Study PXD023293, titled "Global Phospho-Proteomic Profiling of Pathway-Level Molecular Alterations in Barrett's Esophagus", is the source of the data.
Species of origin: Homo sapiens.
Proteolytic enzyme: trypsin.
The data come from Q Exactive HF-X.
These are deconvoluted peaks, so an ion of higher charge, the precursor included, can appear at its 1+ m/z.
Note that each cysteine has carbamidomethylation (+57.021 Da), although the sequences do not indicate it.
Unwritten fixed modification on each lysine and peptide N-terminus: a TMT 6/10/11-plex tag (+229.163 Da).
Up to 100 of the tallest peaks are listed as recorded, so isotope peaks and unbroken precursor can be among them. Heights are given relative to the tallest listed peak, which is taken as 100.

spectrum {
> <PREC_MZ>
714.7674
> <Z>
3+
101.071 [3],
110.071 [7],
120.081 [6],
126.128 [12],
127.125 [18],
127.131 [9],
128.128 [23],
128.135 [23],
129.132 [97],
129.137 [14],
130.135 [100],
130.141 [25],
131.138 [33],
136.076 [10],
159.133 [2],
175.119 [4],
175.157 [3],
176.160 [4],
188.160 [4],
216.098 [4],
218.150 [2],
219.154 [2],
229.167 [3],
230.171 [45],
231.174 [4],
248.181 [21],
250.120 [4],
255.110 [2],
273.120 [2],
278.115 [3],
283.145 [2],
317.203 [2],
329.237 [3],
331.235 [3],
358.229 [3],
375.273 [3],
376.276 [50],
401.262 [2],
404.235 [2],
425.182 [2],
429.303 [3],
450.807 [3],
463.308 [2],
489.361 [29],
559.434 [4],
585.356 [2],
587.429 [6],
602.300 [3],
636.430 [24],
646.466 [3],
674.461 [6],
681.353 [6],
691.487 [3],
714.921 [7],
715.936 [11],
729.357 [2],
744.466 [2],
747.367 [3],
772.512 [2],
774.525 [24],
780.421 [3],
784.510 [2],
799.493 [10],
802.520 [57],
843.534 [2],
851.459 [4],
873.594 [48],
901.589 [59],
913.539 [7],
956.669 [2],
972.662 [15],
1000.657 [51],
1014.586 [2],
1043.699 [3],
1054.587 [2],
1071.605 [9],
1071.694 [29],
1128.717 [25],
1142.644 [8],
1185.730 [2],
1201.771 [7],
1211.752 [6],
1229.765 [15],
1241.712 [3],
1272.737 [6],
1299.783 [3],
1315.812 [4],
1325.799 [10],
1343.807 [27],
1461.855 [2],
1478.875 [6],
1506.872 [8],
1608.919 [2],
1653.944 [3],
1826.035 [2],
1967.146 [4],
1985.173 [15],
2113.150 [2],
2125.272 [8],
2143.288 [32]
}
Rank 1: KSQVVAGTNYFIK, confident, 99%
Molecular formula: C91[13C]12H167N20[15N]3O25
Precursor error: -0.6 ppm
Backbone bonds with an ion: 12 of 12
From protein: Cystatin-B (CSTB, P04080)
Location: 44-56
Protein's organism: Homo sapiens
Peptide ends: one end was not made by the enzyme
Labelled peaks:
101.07  Q immonium
120.08  F immonium
126.13  reporter ion
127.13  reporter ion
127.13  reporter ion
128.13  reporter ion
128.14  reporter ion
129.13  reporter ion
129.14  reporter ion
130.14  reporter ion
130.14  reporter ion
131.14  reporter ion
136.08  Y immonium
216.10  internal SQ
230.17  intact tag
231.17  intact tag M+1
250.12  internal NY-CO
255.11  internal GTN-H2O
273.12  internal GTN
278.12  internal NY
376.28  y1+
425.18  internal NYF
489.36  y2+
559.43  a1+
587.43  b1+
636.43  y3+
646.47  a2+
674.46  b2+
774.53  a3+
784.51  b3-H2O+
799.49  y4+
802.52  b3+
873.59  a4+
901.59  b4+
913.54  y5+
972.66  a5+
1000.66  b5+
1014.59  y6+
1043.70  a6+
1054.59  y7-NH3+
1071.61  y7+
1071.69  b6+
1128.72  b7+
1142.64  y8+
1201.77  a8+
1211.75  b8-H2O+
1229.77  b8+
1241.71  y9+
1315.81  a9+
1325.80  b9-H2O+
1343.81  b9+
1478.88  a10+
1506.87  b10+
1653.94  b11+